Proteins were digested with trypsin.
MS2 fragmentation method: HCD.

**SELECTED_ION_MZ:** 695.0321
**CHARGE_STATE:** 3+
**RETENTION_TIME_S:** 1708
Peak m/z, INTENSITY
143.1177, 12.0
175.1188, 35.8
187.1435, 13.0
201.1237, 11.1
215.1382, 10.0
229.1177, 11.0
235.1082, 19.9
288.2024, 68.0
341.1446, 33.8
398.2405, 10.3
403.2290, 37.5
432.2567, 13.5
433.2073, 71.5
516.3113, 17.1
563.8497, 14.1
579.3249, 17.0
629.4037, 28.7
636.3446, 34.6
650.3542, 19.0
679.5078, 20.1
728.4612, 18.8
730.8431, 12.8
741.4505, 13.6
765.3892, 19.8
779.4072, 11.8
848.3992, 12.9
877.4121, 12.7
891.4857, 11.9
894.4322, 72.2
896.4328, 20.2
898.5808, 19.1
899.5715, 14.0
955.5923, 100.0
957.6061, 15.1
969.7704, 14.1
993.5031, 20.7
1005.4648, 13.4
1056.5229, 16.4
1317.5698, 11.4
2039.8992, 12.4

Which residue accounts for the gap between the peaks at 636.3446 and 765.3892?
Delta = 129.0446; match: glutamate (E) (residue mass 129.0426).

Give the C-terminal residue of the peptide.
It is arginine (R).

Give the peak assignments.
- 175.1188: y1 +R
- 288.2024: y2 +L
- 432.2567: y4 +GS
- 579.3249: y5 +F
- 636.3446: y6 +G
- 765.3892: y7 +E
- 894.4322: y8 +Q(+0.98)
- 993.5031: y9 +V
- 341.1446: b4
- 650.3542: b7 +PVL
- 891.4857: b9 +LQ
- 877.4121: y8-NH3

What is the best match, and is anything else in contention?
GPADPVLLQAQVQ(+0.98)EGFGSLR, 99%

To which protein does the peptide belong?
SAC3 domain-containing protein 1 (SAC3D1, A6NKF1), residues 193 to 212.

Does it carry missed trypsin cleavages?
None.

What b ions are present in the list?
b4, b7 and b9.

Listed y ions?
y1, y2, y4, y5, y6, y7, y8 and y9.